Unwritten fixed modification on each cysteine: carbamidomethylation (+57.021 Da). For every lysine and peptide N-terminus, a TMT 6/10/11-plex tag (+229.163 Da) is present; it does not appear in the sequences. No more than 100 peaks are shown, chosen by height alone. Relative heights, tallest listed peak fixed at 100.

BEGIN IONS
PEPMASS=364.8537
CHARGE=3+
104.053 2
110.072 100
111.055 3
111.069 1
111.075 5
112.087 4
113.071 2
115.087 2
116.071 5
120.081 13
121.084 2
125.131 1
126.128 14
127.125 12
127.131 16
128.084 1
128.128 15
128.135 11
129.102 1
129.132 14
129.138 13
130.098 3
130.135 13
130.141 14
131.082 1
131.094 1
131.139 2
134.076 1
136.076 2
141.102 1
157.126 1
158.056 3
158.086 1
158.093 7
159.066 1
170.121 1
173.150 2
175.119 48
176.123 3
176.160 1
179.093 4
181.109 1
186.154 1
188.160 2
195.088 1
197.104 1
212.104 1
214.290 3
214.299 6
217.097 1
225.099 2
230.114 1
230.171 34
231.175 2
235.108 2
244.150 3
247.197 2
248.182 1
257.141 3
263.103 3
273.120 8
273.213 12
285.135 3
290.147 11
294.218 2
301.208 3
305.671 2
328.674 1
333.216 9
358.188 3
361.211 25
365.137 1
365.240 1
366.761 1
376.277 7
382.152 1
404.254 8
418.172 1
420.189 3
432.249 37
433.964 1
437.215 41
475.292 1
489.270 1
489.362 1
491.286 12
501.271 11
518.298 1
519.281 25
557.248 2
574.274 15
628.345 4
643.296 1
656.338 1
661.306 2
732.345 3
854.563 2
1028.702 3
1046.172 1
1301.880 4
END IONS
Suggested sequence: MASHFDR (confidence 99%)
Formula: C44[13C]4H74N13[15N]O13S
Precursor mass error: +0.7 ppm
Bond coverage: 6 of 6
Protein's organism: Homo sapiens
Fragment matches: 104.053 (Imm-M) | 110.072 (Imm-H) | 111.075 (Imm-H isotope) | 112.087 (Imm-R-NH3) | 120.081 (Imm-F) | 121.084 (Imm-F isotope) | 126.128 (reporter) | 127.125 (reporter) | 127.131 (reporter) | 128.128 (reporter) | 128.135 (reporter) | 129.132 (reporter) | 129.138 (reporter) | 130.135 (reporter) | 130.141 (reporter) | 131.139 (reporter) | 158.093 (y1-NH3+) | 175.119 (y1+) | 176.123 (y1+ isotope) | 197.104 (internal-SH-CO) | 225.099 (internal-SH) | 230.171 (tag ion) | 231.175 (tag ion isotope) | 235.108 (internal-FD-CO) | 257.141 (internal-HF-CO) | 263.103 (internal-FD) | 273.120 (y2-NH3+) | 285.135 (internal-HF) | 290.147 (y2+) | 328.674 (b4++) | 333.216 (a1+) | 361.211 (b1+) | 404.254 (a2+) | 420.189 (y3-NH3+) | 432.249 (b2+) | 437.215 (y3+) | 491.286 (a3+) | 501.271 (b3-H2O+) | 519.281 (b3+) | 557.248 (y4-NH3+) | 574.274 (y4+) | 628.345 (a4+) | 643.296 (y5-H2O+) | 656.338 (b4+) | 661.306 (y5+) | 732.345 (y6+)

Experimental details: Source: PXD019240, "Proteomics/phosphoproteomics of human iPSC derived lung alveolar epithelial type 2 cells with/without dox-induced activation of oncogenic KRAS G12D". Organism: Homo sapiens. Human iPSC-derived alveolar epithelial type 2 cells (iAEC2s) engineered with a doxycycline-inducible oncogenic KRAS G12D cassette were used to model the earliest events of lung adenocarcinoma initiation. Dox-exposed and vehicle-exposed cells were compared by TMT-labelled deep proteomics and phosphoproteomics; all eight samples were pooled in one TMT set, so every run holds both conditions. Conditions of this sample: strain: iPSC line with NKX2-1 GFP and SFTPC tdTomato reporters; material: iPSC-derived alveolar epithelial type 2 cells; genotype: doxycycline-inducible KRAS G12D in AAVS1; extract: whole proteome; tmt mix: doxycycline vs vehicle. Enzymatic digestion was performed using trypsin. Note that the instrument was Q Exactive HF-X. Where isotope peaks gave a fragment's charge, it was converted to its singly charged m/z.